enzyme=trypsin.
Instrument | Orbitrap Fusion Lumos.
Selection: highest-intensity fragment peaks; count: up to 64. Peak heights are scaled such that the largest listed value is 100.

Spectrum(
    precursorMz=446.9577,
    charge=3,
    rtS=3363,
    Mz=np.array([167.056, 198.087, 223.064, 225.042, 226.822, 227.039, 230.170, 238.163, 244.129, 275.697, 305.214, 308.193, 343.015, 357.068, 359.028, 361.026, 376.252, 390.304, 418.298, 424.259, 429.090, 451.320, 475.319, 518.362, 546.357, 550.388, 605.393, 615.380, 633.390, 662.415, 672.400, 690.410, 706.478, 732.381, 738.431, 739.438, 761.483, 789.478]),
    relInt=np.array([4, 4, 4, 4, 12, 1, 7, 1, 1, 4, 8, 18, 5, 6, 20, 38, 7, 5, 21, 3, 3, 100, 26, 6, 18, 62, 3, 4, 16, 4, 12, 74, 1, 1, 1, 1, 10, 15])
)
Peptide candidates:
- (+304.21)-LGASGVVK(+304.21), probability 0.99
PTMs: a TMTpro tag on the N-terminus and a TMTpro tag on K8
Chemical formula: C48[13C]14H109N11[15N]4O16
Theoretical neutral mass: 1337.8528 Da
Precursor mass error: -1.1 ppm
Explained intensity: 74%
Cleavages seen: 7 of 7
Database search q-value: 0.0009
Observed mass: 1337.851 Da
Residues whose order the peaks leave open: none
Explained peaks: 451.320 [y1] | 690.410 [b5] | 550.388 [y2] | 475.319 [b2] | 418.298 [b1] | 546.357 [b3] | 633.390 [b4] | 789.478 [b6] | 672.400 [b5-H2O] | 761.483 [a6] | 305.214 [cleaved tag] | 518.362 [a3] | 390.304 [a1] | 275.697 [y2++] | 615.380 [b4-H2O] | 662.415 [a5] | 605.393 [a4] | 244.129 [SGV internal] | 706.478 [y4]